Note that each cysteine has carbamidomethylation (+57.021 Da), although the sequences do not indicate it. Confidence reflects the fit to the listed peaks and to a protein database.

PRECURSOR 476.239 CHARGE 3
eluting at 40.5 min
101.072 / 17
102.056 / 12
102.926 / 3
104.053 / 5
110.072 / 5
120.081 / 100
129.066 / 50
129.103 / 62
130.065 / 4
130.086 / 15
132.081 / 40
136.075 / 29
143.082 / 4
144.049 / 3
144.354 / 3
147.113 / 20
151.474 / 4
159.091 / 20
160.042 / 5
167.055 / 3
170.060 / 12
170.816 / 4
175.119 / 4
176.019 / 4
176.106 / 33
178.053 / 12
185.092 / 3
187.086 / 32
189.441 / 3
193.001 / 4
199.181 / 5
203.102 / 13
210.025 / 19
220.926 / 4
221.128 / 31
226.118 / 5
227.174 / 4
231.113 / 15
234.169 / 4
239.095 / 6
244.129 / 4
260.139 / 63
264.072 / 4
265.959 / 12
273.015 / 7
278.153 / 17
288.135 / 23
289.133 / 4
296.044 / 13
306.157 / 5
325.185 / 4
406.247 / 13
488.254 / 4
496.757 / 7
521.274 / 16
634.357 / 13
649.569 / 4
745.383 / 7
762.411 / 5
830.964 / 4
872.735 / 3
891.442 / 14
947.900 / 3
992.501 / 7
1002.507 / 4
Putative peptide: TWFTEQLDKMK
Conf.: 99%
Modifications: none; Chemical formula: C65H99N15O19S; Calculated monoisotopic mass: 1425.6962 Da; Intensity explained: 49%; Neutral mass: 1425.695 Da
What each peak is: 147.113 y1, 278.153 y2, 406.247 y3, 521.274 y4, 634.357 y5, 762.411 y6, 992.501 y8, 496.757 y8++, 288.135 b2, 129.103 y1-H2O, 130.086 y1-NH3, 745.383 y6-NH3, 260.139 a2, 488.254 internal LDKM, 101.072 immonium Q, 102.056 immonium E, 104.053 immonium M, 120.081 immonium F, 159.091 immonium W

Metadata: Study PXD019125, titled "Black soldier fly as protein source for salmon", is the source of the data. Derived from Salmo salar. The study tested how diets with graded levels of black soldier fly larvae meal or paste, replacing part of the protein of a fishmeal and plant protein control diet, affect gut health, immune response and the skin mucus proteome of pre-smolt Atlantic salmon. Seven diets (two controls, three larvae meal levels, two larvae paste levels) were fed to triplicate tanks for seven weeks, and skin mucus from three fish per diet was analysed by label-free proteomics. The sample: material: skin mucus; time: 7 weeks of feeding. Proteolytic enzyme: trypsin. Note that the data were acquired on Q Exactive with HCD fragmentation.